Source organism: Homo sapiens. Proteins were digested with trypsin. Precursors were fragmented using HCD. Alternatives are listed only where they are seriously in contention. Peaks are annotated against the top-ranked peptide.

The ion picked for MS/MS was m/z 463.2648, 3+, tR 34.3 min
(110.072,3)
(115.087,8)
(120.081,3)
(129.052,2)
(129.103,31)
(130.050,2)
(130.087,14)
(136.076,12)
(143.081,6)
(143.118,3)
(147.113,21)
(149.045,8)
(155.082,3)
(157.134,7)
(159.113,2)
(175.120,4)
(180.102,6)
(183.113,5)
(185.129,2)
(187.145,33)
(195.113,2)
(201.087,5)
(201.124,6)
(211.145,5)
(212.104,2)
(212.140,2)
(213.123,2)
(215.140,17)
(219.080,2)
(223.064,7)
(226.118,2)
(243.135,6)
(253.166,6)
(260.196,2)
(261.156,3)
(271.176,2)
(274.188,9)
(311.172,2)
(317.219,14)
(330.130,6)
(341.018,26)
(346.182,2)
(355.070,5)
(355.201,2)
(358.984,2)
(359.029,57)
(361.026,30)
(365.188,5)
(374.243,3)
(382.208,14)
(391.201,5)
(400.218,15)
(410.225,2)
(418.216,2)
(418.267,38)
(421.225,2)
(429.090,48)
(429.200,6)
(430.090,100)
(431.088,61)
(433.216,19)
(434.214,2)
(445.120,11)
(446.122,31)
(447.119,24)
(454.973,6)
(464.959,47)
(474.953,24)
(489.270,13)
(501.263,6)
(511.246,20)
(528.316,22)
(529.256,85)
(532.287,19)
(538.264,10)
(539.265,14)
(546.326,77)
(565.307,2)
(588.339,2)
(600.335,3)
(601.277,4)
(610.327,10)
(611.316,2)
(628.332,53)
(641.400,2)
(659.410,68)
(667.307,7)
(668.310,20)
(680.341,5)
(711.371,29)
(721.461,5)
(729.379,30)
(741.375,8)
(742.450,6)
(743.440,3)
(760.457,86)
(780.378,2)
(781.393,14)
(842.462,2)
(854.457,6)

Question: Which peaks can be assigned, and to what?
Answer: 147.113 [y1+ +K] | 260.196 [y2+ +I] | 317.219 [y3+ +G] | 159.113 [y3++] | 418.267 [y4+ +T] | 546.326 [y5+ +Q] | 659.410 [y6+ +L] | 760.457 [y7+ +T] | 271.176 [b3+ +KAA] | 400.218 [b4+ +E] | 628.332 [b6+ +EV] | 729.379 [b7+ +T] | 842.462 [b8+ +L] | 129.103 [y1-H2O+] | 130.087 [y1-NH3+] | 201.124 [y4-NH3++] | 528.316 [y5-H2O+] | 641.400 [y6-H2O+] | 742.450 [y7-H2O+] | 183.113 [b2-NH3+] | 253.166 [b3-H2O+] | 382.208 [b4-H2O+] | 711.371 [b7-H2O+] | 600.335 [a6+] | 115.087 [internal-AA-CO] | 143.081 [internal-AA] | 187.145 [internal-TL-CO] | 201.087 [internal-AE] | 215.140 [internal-TL] | 330.130 [internal-AEE] | 429.200 [internal-AEEV]

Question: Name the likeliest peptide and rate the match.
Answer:
1. KAAEEVTLQTGIK | 99%